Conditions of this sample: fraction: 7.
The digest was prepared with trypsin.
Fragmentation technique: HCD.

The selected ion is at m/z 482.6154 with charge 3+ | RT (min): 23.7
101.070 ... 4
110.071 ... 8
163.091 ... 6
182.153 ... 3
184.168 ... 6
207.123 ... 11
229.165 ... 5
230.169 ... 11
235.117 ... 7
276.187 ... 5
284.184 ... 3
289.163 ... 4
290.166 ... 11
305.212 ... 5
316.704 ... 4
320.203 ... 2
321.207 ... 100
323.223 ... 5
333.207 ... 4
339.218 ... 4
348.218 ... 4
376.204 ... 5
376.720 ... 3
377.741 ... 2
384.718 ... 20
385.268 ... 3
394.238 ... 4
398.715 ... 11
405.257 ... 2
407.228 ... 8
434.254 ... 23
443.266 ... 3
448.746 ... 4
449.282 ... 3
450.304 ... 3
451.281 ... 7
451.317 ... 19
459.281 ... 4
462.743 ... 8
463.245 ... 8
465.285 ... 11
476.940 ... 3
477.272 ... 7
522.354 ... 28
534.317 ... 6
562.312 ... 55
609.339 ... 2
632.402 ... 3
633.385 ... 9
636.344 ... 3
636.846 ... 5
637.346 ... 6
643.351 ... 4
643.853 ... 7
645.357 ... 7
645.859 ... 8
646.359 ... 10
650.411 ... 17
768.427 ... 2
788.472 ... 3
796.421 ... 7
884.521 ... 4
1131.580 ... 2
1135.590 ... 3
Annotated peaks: 451.317 = y1, 522.354 = y2, 650.411 = y3, 394.238 = y4(2+), 884.521 = y5, 434.254 = b1, 562.312 = b2, 796.421 = b4, 398.715 = b4(2+), 462.743 = b5(2+), 632.402 = y3-18, 633.385 = y3-17, 534.317 = a2, 768.427 = a4, 476.940 = precursor-17(3+), 101.070 = immonium Q, 110.071 = immonium H, 305.212 = tag ion, 463.245 = b5(2+)+i
Call: [TMTpro]-EQPHQAK[TMTpro]
Certainty: confident
Competing matches: none
Formula: C51[13C]14H106N14[15N]4O18
Mass error: -2.8 ppm
Bonds covered: 6 of 6